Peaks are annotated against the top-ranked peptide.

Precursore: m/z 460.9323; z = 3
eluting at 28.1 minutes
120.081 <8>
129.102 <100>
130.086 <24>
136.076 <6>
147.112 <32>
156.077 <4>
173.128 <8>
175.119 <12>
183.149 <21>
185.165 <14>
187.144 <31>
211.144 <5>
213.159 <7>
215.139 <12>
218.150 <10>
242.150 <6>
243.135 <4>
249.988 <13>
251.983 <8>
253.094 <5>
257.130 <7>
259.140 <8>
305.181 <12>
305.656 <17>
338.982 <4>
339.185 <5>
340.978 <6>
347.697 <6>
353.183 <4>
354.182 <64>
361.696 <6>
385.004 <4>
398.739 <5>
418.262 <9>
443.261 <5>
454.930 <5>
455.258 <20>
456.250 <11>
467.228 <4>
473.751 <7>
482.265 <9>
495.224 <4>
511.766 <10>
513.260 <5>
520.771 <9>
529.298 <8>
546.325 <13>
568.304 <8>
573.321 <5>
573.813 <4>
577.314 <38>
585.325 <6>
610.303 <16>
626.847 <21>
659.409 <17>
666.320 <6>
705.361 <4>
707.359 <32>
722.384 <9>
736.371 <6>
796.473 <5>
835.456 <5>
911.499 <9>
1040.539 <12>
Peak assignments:
y(1) +K 147.112
y(2) +A 218.150
y(3) +S 305.181
y(4) +L 418.262
y(5) +Q 546.325
y(6) +L 659.409
y(7) +H 796.473
y(7)²⁺ 398.739
y(8) +D 911.499
y(8)²⁺ 456.250
y(9) +Q[Deamidated] 1040.539
y(9)²⁺ 520.771
y(10)²⁺ +L 577.314
y(11)²⁺ +V 626.847
b(5) 585.325
b(6) +H 722.384
b(6)²⁺ 361.696
b(8)²⁺ +LQ 482.265
y(1)-H2O 129.102
y(1)-NH3 130.086
y(5)-NH3 529.298
y(9)-H2O²⁺ 511.766
b(2)-NH3 211.144
b(5)-NH3 568.304
b(6)-NH3 705.361
b(6)-NH3²⁺ 353.183
b(8)-NH3²⁺ 473.751
b(10)-H2O²⁺ 573.321
b(10)-NH3²⁺ 573.813
parent-H2O³⁺ 454.930
parent-NH3³⁺ 455.258
internal VL-CO 185.165
internal VL 213.159
internal LQ[Deamidated]-CO 215.139
internal LQ 242.150
internal LQ[Deamidated] 243.135
internal DH 253.094
Interpretation: KVLQ[Deamidated]DHLQLSAK
Assignment confidence: 0.99
PTMs: deamidation on Q4
Monoisotopic mass: 1379.7773 Da
Taxon: Dicentrarchus labrax
Order taken from the database: none

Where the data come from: Species: Dicentrarchus labrax. Sample conditions: material: blood serum. The peptides come from proteins digested with trypsin. Recorded on Orbitrap Exploris 480.